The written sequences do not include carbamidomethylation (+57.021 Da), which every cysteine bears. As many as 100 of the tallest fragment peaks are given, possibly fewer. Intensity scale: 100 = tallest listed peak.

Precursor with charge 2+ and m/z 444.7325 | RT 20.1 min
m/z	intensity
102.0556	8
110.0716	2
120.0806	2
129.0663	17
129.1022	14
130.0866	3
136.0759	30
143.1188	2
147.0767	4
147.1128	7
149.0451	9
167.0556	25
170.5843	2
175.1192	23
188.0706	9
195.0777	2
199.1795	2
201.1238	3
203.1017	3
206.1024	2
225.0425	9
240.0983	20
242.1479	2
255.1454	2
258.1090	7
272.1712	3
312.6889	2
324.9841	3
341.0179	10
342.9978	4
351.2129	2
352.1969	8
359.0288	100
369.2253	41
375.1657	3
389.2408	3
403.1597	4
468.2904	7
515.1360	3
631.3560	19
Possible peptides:
- EQYVPPR [very high, 99%]
Mods: none; Elemental formula: C40H61N11O12; Calculated monoisotopic mass: 887.4501 Da; Precursor error: +0.4 ppm; Share of listed intensity explained: 41%; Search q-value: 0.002; Source protein: La-related protein 4 (LARP4, Q71RC2); Position in protein: 715-721; Organism: Homo sapiens; Residues the ladder does not order: E1-Q2
Assigned peaks:
- a1, 102.06
- imm(Y), 136.08
- y1, 175.12
- b2-H2O, 240.10
- y2-NH3, 255.15
- b2, 258.11
- y2, 272.17
- y3-H2O, 351.21
- y3-NH3, 352.20
- y3, 369.23
- b3-H2O, 403.16
- y4, 468.29
- y5, 631.36

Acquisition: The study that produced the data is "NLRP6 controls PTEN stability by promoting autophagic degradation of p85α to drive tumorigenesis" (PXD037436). The sample was taken from Homo sapiens. Experimental condition: treatment: Flag-p85α plasmid transfection; extract: anti-Flag immunoprecipitation, SDS-PAGE in-gel digest. Digestion was done with trypsin. The measurements used Q Exactive as the mass spectrometer and HCD for fragmentation.